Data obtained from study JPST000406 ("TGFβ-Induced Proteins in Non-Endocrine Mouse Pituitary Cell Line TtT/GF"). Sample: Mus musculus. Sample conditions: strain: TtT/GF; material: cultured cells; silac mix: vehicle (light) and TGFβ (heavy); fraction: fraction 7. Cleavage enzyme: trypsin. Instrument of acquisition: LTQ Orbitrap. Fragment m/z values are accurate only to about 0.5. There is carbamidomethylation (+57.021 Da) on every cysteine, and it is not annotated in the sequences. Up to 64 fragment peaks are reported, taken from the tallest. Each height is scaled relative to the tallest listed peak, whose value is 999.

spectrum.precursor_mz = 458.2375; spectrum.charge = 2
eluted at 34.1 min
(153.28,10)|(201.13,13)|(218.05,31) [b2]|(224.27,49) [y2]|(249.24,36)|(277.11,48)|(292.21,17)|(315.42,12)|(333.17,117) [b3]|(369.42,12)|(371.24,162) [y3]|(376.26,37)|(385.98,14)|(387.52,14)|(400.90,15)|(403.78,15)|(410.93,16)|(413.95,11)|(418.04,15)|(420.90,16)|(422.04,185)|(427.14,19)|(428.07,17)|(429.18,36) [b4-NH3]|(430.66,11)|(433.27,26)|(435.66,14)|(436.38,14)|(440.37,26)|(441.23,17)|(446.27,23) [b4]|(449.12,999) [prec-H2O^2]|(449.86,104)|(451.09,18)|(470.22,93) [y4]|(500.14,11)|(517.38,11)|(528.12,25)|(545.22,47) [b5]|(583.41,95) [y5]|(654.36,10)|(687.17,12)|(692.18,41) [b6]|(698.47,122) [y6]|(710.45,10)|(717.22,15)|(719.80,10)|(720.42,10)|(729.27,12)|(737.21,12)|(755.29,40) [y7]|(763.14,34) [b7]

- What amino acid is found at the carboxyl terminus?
  Lysine, symbol K.

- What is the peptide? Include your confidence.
    CGDLVFAK[+6.0201] [secure, 99%]

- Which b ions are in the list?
  b2, b3, b4, b5, b6 and b7.

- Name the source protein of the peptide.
  Hepatoma-derived growth factor (Hdgf, P51859), residues 12 to 19.